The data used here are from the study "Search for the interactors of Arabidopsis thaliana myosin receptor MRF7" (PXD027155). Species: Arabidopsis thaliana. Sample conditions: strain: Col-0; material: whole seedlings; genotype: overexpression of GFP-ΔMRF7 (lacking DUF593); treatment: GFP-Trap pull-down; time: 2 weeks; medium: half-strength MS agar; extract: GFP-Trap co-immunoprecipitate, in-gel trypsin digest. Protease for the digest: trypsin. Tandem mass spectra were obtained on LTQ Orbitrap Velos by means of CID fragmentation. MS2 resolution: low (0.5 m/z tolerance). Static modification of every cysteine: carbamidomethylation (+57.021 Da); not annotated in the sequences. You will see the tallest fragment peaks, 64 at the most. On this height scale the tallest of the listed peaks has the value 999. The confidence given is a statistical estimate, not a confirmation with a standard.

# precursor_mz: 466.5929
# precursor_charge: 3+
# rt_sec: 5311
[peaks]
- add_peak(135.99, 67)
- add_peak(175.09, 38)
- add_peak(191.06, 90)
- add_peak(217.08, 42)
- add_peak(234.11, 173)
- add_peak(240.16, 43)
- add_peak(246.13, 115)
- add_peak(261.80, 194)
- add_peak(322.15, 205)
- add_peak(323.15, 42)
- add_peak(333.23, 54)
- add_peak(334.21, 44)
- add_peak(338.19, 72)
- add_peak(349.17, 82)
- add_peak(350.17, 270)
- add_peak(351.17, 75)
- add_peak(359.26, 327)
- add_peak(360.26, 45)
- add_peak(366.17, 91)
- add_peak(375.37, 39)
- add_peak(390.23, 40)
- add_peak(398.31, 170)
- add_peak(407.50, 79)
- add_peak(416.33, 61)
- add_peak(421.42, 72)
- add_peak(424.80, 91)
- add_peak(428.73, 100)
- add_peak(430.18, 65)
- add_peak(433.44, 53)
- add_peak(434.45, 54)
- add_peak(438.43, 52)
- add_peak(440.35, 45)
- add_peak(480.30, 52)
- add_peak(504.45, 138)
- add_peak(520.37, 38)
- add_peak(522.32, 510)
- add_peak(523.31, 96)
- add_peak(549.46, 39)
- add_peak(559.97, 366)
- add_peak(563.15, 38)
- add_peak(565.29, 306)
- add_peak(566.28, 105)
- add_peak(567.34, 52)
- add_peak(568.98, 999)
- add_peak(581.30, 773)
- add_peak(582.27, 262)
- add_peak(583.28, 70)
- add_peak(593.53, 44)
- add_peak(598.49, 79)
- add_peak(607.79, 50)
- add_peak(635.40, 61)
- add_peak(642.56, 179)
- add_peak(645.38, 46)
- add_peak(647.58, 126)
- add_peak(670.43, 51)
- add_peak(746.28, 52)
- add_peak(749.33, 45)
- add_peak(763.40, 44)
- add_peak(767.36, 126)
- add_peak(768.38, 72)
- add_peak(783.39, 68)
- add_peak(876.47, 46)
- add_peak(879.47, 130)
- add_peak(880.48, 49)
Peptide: NFEKPFLYLAR (0.99)
Molecular formula: C68H100N16O16
Monoisotopic mass: 1396.7503 Da
Precursor mass error: +4.7 ppm
Matched intensity: 47%
Bond coverage: 9 of 10
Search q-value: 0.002
Precursor neutral mass: 1396.757 Da
Specificity: one end was not made by the enzyme
Order taken from the database: P5-F6
Fragment assignments: 568.98 [y9++], 522.32 [y4], 559.97 [y9-H2O++], 359.26 [y3], 261.80 [y4++], 642.56 [y10++], 234.11 [a2], 504.45 [y8++], 879.47 [y7], 246.13 [y2], 428.73 [y10+++], 523.31 [y4 13C], 135.99 [immonium Y], 635.40 [y5], 746.28 [b6-NH3], 880.48 [y7 13C], 876.47 [b7], 440.35 [y7++], 360.26 [y3 13C], 763.40 [b6], 520.37 [b8++], 175.09 [y1]